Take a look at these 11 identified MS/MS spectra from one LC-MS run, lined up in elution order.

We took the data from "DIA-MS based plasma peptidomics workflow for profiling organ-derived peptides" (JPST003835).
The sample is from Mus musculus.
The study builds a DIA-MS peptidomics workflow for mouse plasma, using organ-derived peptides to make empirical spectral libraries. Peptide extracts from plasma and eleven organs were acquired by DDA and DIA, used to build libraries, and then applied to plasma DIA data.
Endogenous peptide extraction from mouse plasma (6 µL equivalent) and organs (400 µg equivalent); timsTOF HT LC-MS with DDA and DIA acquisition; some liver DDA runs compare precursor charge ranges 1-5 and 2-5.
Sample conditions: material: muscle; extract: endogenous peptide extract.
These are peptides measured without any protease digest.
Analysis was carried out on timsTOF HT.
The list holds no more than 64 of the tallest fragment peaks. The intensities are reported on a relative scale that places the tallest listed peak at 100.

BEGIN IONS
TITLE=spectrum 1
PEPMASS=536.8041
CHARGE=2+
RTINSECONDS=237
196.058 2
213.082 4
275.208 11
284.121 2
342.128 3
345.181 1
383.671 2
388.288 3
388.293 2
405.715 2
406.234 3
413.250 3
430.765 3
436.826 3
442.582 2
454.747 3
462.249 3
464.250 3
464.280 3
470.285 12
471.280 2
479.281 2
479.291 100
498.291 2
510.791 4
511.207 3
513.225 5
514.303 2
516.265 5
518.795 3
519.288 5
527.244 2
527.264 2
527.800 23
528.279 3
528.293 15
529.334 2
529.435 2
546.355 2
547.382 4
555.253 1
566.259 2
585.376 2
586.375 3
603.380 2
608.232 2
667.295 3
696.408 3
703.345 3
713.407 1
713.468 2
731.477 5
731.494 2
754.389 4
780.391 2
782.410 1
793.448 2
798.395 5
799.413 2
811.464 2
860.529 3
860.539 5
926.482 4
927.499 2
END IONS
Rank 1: DPEGKGTIKK, 99%
Modifications: none
Share of listed intensity explained: 64%
Order taken from the database: G4-K5, G6-T7
Matched peaks: y2 = 275.208, b6-NH3++ = 284.121, b3 = 342.128, y3 = 388.293, y8++ = 430.765, b9-H2O++ = 454.747, y9-H2O++ = 470.285, y9++ = 479.291, b5 = 527.244, precursor-H2O++ = 527.800, precursor-NH3++ = 528.293, y5-NH3 = 529.334, y5 = 546.355, b6-H2O = 566.259, b7-H2O = 667.295, y7-H2O = 713.468, y7 = 731.477, b8-H2O = 780.391, b8 = 798.395, y8 = 860.529, b9 = 926.482

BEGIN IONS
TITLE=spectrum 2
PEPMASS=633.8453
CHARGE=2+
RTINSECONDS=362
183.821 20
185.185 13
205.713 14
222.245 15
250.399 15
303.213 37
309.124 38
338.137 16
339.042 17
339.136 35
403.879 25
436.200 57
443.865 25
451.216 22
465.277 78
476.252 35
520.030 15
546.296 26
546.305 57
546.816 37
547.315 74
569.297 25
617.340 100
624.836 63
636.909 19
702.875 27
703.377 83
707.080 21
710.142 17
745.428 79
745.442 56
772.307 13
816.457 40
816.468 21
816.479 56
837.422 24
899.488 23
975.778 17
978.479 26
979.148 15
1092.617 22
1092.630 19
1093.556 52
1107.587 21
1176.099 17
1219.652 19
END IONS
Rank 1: SSYLAKADQKR, 98%
Modifications: none
Share of listed intensity explained: 38%
Order taken from the database: D8-Q9, K10-R11
Matched peaks: y2 = 303.213, b3 = 338.137, b4 = 451.216, y8++ = 465.277, y4 = 546.296, y9++ = 546.816, y5 = 617.340, precursor-H2O++ = 624.836, b7-H2O = 703.377, y6 = 745.428, y7 = 816.468, y9 = 1092.617

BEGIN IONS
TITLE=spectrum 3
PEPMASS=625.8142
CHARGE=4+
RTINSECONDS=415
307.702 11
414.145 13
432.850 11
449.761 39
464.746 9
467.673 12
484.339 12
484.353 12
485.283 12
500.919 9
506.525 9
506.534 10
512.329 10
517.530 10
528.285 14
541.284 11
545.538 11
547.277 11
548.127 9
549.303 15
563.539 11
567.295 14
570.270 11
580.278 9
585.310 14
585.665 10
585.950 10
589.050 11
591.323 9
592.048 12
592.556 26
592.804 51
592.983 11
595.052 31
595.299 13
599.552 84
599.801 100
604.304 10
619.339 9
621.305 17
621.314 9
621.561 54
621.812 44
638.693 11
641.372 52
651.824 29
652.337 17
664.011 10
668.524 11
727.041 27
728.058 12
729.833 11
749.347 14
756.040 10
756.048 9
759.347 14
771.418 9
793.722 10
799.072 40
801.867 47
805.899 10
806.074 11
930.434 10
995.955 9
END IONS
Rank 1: RKNIEEKSGMEGRKKMFESES, 90%
Modifications: none
Share of listed intensity explained: 42%
Order taken from the database: R1-I4, E6-K7, S8-G9, M10-E11, G12-K15, M16-E18
Matched peaks: b7++ = 449.761, b4 = 512.329, b15+++ = 591.323, y10++ = 599.801, precursor-H2O++++ = 621.314, precursor-NH3++++ = 621.561, precursor-NH3++++ isotope = 621.812, b5 = 641.372, b11++ = 651.824, b18+++ = 727.041, y12++ = 729.833, y13-H2O++ = 749.347, b19+++ = 756.048, b20+++ = 799.072, y14++ = 801.867, y16++ = 930.434

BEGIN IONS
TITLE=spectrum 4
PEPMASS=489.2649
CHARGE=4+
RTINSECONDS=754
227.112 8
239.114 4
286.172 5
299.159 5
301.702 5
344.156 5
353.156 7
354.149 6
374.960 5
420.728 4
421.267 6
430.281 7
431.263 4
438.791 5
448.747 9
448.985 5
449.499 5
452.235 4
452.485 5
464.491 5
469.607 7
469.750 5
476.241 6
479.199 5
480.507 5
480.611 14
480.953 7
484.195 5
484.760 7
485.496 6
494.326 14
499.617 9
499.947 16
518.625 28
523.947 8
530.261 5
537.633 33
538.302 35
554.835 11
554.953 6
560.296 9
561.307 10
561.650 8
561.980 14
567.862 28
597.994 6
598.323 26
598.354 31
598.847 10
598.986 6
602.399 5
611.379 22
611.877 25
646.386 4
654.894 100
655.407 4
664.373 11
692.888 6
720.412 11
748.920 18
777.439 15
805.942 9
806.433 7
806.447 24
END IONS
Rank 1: GSQAGGGMSSFKTRVKSRI, 99%
Modifications: none
Share of listed intensity explained: 50%
Order taken from the database: G1-Q3, T13-R14, V15-I19
Matched peaks: y5++ = 301.702, b4 = 344.156, y7-H2O++ = 421.267, y7++ = 430.281, y12+++ = 480.611, precursor-H2O++++ = 484.760, y8++ = 494.326, y13+++ = 499.617, y14+++ = 518.625, y15+++ = 537.633, y16+++ = 561.307, y9++ = 567.862, y5 = 602.399, y10++ = 611.379, y10++ isotope = 611.877, y11-NH3++ = 646.386, y11++ = 654.894, y12++ = 720.412, y13++ = 748.920, y14++ = 777.439, y15++ = 805.942

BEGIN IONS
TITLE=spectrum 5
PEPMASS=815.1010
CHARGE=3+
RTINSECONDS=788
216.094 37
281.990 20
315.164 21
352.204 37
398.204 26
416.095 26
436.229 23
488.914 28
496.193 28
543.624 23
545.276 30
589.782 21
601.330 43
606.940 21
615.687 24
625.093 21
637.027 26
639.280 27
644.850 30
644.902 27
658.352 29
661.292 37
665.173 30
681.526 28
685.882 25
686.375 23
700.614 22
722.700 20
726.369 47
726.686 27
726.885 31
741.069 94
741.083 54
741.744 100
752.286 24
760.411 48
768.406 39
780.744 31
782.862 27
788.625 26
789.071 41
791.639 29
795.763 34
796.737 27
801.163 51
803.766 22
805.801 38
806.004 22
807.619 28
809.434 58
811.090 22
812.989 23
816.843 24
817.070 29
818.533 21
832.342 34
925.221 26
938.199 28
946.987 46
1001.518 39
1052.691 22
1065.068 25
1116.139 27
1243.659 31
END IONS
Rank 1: SQVKSQSSQLKSYGQQKSLKGF, 90%
Modifications: none
Share of listed intensity explained: 18%
Order taken from the database: S1-Q2, K4-Q6, S7-L10, G14-K17, S18-F22
Matched peaks: b2 = 216.094, b3 = 315.164, b11++ = 601.330, b12++ = 644.850, b6 = 658.352, y12++ = 685.882, b13++ = 726.369, precursor-NH3+++ = 809.434, b17++ = 946.987, y19++ = 1065.068

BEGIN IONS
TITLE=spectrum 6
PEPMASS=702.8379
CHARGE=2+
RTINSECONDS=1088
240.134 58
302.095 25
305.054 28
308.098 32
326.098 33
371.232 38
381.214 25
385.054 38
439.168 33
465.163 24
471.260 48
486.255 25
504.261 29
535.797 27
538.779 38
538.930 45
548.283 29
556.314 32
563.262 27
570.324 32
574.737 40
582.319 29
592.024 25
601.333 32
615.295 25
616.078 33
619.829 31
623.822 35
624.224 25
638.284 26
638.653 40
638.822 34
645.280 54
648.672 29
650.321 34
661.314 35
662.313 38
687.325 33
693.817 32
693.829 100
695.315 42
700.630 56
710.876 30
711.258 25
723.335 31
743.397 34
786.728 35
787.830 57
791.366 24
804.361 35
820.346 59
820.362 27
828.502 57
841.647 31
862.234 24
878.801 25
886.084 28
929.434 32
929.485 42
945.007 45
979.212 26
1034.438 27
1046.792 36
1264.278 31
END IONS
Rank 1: EKLDVAESEFTH, 90%
Modifications: none
Share of listed intensity explained: 14%
Order taken from the database: E1-L3, A6-H12
Matched peaks: b2-H2O = 240.134, b3 = 371.232, b4 = 486.255, precursor-H2O++ = 693.829, y7 = 820.346, y9 = 1034.438

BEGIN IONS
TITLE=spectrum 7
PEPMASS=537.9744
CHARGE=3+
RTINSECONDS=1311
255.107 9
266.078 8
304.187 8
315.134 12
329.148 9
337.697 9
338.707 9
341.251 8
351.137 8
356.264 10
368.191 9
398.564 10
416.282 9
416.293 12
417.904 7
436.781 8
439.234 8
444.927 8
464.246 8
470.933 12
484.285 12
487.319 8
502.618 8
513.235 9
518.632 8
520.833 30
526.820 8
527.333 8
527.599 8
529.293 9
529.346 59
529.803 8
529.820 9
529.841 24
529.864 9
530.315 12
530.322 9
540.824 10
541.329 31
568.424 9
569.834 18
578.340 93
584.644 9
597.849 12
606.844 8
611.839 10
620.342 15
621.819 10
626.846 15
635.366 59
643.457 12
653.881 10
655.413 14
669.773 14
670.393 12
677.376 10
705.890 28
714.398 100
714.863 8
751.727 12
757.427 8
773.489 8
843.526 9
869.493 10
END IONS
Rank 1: ALGTNPTNAEVKKVLG, 90%
Modifications: none
Share of listed intensity explained: 40%
Order taken from the database: A1-L2, G3-T4, T7-N8, A9-E10, V11-K12, K13-G16
Matched peaks: internal VKK = 356.264, y4 = 416.282, b5-H2O = 439.234, internal PTNAE = 513.235, y10++ = 529.820, y11-NH3++ = 569.834, y11++ = 578.340, y12-NH3++ = 626.846, y12++ = 635.366, y6 = 643.457, y13-NH3++ = 677.376, y14-NH3++ = 705.890, y14++ = 714.398, y8 = 843.526

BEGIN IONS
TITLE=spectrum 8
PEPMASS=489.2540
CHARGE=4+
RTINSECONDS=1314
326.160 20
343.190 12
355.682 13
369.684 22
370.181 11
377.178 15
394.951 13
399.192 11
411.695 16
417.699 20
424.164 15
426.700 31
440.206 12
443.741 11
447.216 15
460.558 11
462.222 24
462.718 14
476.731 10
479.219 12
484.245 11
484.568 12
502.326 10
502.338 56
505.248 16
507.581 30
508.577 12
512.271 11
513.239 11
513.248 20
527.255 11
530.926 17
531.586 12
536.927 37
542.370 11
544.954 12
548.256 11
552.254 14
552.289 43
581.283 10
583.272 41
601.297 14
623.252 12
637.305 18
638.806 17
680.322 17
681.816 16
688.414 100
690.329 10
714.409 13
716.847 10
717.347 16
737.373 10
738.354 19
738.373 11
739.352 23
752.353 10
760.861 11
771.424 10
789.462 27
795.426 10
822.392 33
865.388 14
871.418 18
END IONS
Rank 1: ASAAKGDHGGAGANTWRLLT, 90%
Modifications: none
Share of listed intensity explained: 35%
Order taken from the database: A1-D7, G12-N14, L18-T20
Matched peaks: b8++ = 369.684, b10-H2O++ = 417.699, b10++ = 426.700, y7-NH3++ = 443.741, b11++ = 462.222, y4 = 502.338, b17+++ = 536.927, b14++ = 583.272, b7 = 601.297, y5 = 688.414, b8 = 738.354, y6 = 789.462

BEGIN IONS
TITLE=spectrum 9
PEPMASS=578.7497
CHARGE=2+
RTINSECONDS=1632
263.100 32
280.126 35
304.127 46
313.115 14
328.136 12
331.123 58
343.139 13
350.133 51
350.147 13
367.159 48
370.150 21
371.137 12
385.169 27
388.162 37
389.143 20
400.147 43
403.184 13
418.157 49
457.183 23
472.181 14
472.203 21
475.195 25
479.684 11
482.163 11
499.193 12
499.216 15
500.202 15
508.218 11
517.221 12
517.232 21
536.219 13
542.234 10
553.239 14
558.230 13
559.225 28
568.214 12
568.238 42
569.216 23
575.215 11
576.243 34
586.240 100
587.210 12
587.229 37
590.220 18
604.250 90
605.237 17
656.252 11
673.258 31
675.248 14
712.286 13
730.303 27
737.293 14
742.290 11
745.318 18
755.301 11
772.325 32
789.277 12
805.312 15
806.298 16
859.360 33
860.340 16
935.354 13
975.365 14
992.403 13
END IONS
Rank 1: SVSENSWSNF, 99%
Modifications: none
Share of listed intensity explained: 47%
Order taken from the database: S1-E4, N9-F10
Matched peaks: y2-NH3 = 263.100, y2 = 280.126, internal SEN-H2O = 313.115, internal SEN = 331.123, y3-NH3 = 350.133, y3 = 367.159, b4-H2O = 385.169, b4 = 403.184, internal SENS = 418.157, b5-H2O = 499.216, b5-NH3 = 500.202, b5 = 517.221, y4-NH3 = 536.219, y4 = 553.239, b6-H2O = 586.240, b6-NH3 = 587.229, b6 = 604.250, y6-NH3 = 737.293, b7-H2O = 772.325, b8-H2O = 859.360, b8-NH3 = 860.340

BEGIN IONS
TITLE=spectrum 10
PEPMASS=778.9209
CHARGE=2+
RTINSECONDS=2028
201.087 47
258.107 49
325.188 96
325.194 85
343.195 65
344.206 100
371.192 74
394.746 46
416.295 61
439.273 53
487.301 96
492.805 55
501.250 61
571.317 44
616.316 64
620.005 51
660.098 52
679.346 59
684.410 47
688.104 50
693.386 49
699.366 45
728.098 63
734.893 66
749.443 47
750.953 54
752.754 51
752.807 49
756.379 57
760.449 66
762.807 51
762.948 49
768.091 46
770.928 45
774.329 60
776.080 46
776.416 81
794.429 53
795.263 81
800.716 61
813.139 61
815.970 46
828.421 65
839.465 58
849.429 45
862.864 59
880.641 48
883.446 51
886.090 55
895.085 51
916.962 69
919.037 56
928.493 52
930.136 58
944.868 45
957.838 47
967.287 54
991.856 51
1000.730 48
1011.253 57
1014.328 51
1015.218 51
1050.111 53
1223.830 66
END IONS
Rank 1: EAGILSQEELQRLA, 90%
Modifications: none
Share of listed intensity explained: 13%
Order taken from the database: E1-A2, L5-S6, E9-L10, Q11-A14
Matched peaks: b2 = 201.087, b3 = 258.107, a4 = 343.195, b4 = 371.192, y4 = 487.301, b6 = 571.317, b7 = 699.366, b8 = 828.421

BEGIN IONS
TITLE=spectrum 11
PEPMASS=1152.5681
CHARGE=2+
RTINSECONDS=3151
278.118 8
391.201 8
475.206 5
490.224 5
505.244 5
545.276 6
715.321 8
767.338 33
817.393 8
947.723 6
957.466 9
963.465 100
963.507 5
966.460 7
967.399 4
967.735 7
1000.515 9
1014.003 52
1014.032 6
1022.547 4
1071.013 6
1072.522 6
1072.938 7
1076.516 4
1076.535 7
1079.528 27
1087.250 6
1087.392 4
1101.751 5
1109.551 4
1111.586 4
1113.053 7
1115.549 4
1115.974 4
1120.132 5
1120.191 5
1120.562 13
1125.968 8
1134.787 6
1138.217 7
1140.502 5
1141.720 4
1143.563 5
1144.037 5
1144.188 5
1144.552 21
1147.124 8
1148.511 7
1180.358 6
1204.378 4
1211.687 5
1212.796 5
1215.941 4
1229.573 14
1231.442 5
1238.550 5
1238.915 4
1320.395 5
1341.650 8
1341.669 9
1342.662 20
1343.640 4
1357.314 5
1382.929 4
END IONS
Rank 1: M(+15.99)GYPHISVNNVLPVFDNLMQ, 90%
Modifications: oxidation on M1
Share of listed intensity explained: 49%
Order taken from the database: M1-I6, S7-V11, P13-V14, F15-D16
Matched peaks: y2 = 278.118, y3 = 391.201, y4 = 505.244, b6 = 715.321, y6 = 767.338, b17++ = 957.466, y8 = 963.465, b18++ = 1014.003, b19-NH3++ = 1071.013, y9 = 1076.535, b19++ = 1079.528, precursor-CH4SO++ = 1120.562, precursor-H2O++ = 1143.563, precursor-NH3++ = 1144.037, b12 = 1341.669